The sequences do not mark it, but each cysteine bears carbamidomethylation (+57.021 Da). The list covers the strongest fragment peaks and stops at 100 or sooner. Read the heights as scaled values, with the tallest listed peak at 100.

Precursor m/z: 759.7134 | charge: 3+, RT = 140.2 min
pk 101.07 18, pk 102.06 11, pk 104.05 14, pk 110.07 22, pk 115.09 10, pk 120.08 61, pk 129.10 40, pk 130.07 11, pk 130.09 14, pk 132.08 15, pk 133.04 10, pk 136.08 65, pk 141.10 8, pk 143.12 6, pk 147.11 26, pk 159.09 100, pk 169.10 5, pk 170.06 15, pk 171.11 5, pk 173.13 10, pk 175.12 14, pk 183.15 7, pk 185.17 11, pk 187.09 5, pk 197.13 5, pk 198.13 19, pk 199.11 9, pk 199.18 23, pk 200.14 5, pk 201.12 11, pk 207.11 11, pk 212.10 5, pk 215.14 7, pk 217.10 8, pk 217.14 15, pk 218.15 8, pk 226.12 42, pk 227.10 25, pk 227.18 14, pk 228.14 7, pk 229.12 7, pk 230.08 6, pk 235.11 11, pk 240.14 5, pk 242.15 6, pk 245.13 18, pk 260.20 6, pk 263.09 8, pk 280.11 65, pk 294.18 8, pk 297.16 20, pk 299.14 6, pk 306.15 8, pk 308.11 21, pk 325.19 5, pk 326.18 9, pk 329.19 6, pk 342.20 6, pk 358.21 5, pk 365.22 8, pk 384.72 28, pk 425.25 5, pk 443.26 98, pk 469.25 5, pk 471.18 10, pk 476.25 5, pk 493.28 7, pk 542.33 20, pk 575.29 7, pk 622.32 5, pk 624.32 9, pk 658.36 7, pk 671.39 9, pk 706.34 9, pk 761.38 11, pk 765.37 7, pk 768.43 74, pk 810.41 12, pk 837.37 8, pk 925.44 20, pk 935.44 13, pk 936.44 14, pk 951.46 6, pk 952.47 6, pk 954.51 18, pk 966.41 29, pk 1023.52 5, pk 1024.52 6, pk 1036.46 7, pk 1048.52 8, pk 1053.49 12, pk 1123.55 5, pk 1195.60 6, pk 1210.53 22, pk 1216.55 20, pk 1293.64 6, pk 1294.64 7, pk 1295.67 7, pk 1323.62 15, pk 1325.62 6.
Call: KMTVDMMEPFIWPEVPQAK
Conf.: 99%
PTMs: none | Theoretical neutral mass: 2276.1044 Da | Bonds covered: 10 of 18 | From protein: Large ribosomal subunit protein uL23m (MRP20, A0A1D8PCJ1) | Position in protein: 195-213 | Taxon: Candida albicans | Precursor neutral mass: 2276.118 Da
Labelled peaks: immonium Q at 101.07; immonium E at 102.06; immonium M at 104.05; immonium F at 120.08; y1-18 at 129.10; y1-17 at 130.09; y1 at 147.11; immonium W at 159.09; y2-18 at 200.14; y2-17 at 201.12; y2 at 218.15; int(PQA) at 297.16; int(VPQ) at 325.19; int(PEV) at 326.18; y3-17 at 329.19; int(PFI) at 358.21; y7^2+ at 384.72; y4-18 at 425.25; y4 at 443.26; y8-17^2+ at 469.25; y5 at 542.33; b5 at 575.29; int(PEVPQA) at 622.32; y7 at 768.43; b7 at 837.37; y8 at 954.51; b8 at 966.41; b10 at 1210.53; b11 at 1323.62

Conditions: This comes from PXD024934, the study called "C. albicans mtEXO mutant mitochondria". This sample is of Candida albicans origin. Experimental condition: material: isolated mitochondria; extract: FASP trypsin digest. Protein cleavage by trypsin. Instrument and fragmentation method: LTQ Orbitrap Elite, HCD.